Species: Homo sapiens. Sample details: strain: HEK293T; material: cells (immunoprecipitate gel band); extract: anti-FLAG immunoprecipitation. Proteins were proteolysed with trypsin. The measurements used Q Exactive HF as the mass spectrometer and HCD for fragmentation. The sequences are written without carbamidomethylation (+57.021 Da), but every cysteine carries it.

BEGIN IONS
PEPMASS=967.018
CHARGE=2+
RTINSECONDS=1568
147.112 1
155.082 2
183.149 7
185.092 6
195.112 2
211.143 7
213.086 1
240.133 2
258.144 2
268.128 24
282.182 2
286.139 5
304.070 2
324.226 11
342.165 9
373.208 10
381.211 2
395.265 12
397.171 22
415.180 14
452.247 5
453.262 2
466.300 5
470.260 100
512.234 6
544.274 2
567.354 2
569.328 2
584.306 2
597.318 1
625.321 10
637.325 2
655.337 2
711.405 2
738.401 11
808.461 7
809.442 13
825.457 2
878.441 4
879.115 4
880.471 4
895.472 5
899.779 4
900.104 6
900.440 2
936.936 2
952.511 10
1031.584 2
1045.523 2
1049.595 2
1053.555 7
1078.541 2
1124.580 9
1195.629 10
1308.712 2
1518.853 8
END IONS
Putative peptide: [Acetyl]-AATEPILAATGSPAAVPPEK (0.99)
Modified residues: acetylation on the N-terminus
Formula: C86H141N21O29
Share of listed intensity explained: 84%
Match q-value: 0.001
Source protein: SCAN domain-containing protein 1 (SCAND1, P57086)
Location: 2-21
Protein's organism: Homo sapiens
Neutral mass: 1932.021 Da
Order taken from the database: A1-A2, P18-E19
Peak annotations: 147.112 = y(1), 183.149 = int(PI-CO), 185.092 = b(2), 195.112 = int(PP), 211.143 = int(PI), 240.133 = int(PAA), 258.144 = a(3), 268.128 = b(3)-H2O, 286.139 = b(3), 324.226 = int(PIL), 373.208 = y(3), 395.265 = int(PILA), 397.171 = b(4)-H2O, 415.180 = b(4), 452.247 = y(4)-H2O, 466.300 = int(PILAA), 470.260 = y(4), 512.234 = b(5), 569.328 = y(5), 625.321 = b(6), 711.405 = y(7), 738.401 = b(7), 808.461 = y(8), 809.442 = b(8), 880.471 = b(9), 895.472 = y(9), 952.511 = y(10), 1053.555 = y(11), 1124.580 = y(12), 1195.629 = y(13), 1308.712 = y(14), 1518.853 = y(16)